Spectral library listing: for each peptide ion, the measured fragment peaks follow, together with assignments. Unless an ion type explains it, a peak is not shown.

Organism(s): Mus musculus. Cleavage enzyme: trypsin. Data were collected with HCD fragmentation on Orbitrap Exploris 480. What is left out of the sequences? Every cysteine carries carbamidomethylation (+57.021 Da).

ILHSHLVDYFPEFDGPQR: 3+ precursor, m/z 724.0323
110.07 6 imm H | 120.08 49 imm F |
136.08 27 imm Y | 175.12 4 y1 |
199.11 9 int PE-CO | 199.18 4 a2 |
227.10 14 int PE | 227.18 3 b2 |
351.21 4 b6 2+ | 364.23 2 b3 |
374.17 3 int FPE | 400.23 3 y3 |
400.74 4 b7 2+ | 440.23 2 y4-NH3 |
457.25 34 y4 | 458.26 48 b8 2+ |
464.22 2 y8-H2O 2+ | 473.23 43 y8 2+ |
475.24 1 int LHSH | 489.20 5 int PEFD |
539.79 19 b9 2+ | 546.76 6 y9 2+ |
560.33 2 a5 | 572.28 11 y5 |
588.33 7 b5 | 613.33 5 b10 2+ |
701.42 7 b6 | 719.35 27 y6 |
800.48 8 b7 | 830.39 2 y7-H2O |
848.39 18 y7 | 915.51 30 b8 |
945.44 100 y8 | 1050.57 6 a9 |
1078.57 28 b9 | 1092.51 5 y9 |
1197.64 5 a10 | 1207.63 2 b10-H2O |
1225.64 19 b10
Match probability: 0.99

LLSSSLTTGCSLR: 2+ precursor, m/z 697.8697
133.04 7 imm C(cam) | 173.13 2 int LS-CO |
175.07 2 int SS | 175.12 7 y1 |
199.18 50 a2 | 201.12 5 int LS |
227.18 29 b2 | 296.20 5 b3-H2O |
314.21 7 b3 | 375.24 2 y3 |
383.23 4 b4-H2O | 470.26 6 b5-H2O |
488.27 4 b5 | 488.75 5 y9-H2O 2+ |
535.27 3 y4 | 575.78 3 y11-H2O 2+ |
592.29 19 y5 | 684.39 2 b7-H2O |
688.86 5 p-H2O 2+ | 689.35 3 p-NH3 2+ |
693.33 27 y6 | 794.38 58 y7 |
907.47 23 y8 | 976.48 3 y9-H2O |
994.50 27 y9 | 1063.52 2 y10-H2O |
1081.53 22 y10 | 1168.56 100 y11 |
1281.64 4 y12
Match probability: 0.99